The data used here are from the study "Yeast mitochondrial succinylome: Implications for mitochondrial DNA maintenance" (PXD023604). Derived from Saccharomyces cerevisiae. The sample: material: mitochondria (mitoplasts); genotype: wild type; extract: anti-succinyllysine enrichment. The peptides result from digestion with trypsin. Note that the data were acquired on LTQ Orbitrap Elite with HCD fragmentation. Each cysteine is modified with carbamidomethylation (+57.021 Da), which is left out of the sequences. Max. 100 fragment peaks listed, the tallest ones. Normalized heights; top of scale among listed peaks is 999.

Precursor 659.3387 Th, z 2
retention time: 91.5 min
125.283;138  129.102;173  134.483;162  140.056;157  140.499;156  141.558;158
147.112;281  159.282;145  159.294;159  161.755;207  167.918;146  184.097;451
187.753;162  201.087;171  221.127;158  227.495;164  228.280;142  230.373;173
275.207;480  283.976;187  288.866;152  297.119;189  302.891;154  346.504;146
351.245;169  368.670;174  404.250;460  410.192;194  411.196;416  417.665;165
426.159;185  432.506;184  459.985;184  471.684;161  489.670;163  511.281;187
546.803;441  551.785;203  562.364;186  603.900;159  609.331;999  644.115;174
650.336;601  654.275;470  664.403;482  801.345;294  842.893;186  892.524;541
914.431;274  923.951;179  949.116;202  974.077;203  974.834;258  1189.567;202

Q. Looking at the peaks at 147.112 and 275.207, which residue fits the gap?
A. The difference is 128.095, which corresponds to lysine (K), residue mass 128.095.

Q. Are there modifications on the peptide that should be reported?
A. Yes. To be listed: cyclisation to pyroglutamate on the N-terminus and succinylation on K5.

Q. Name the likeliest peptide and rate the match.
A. [Gln->pyro-Glu]-QNAEK[Succinyl]FIEKK [almost certain, 99%]

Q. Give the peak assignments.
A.
precursor-H2O++: 650.34
y6: 892.52
y5: 664.40
y2: 275.21
b5: 654.28
y3: 404.25
y8++: 546.80
b6: 801.35
y1: 147.11
b7: 914.43
b3: 297.12
y7++: 511.28
b4: 426.16
y1-H2O: 129.10

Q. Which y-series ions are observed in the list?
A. y1, y2, y3, y5, y6, y7 and y8.

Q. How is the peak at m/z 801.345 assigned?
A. Assignment for m/z 801.345: b6, i.e. the first 6 residues (QNAEKF), charge 1+.

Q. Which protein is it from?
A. MICOS complex subunit MIC19 (MIC19, P43594), residues 46 to 55.

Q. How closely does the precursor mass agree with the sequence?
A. By calculation the m/z is 659.3379, which means an error of +1.2 ppm.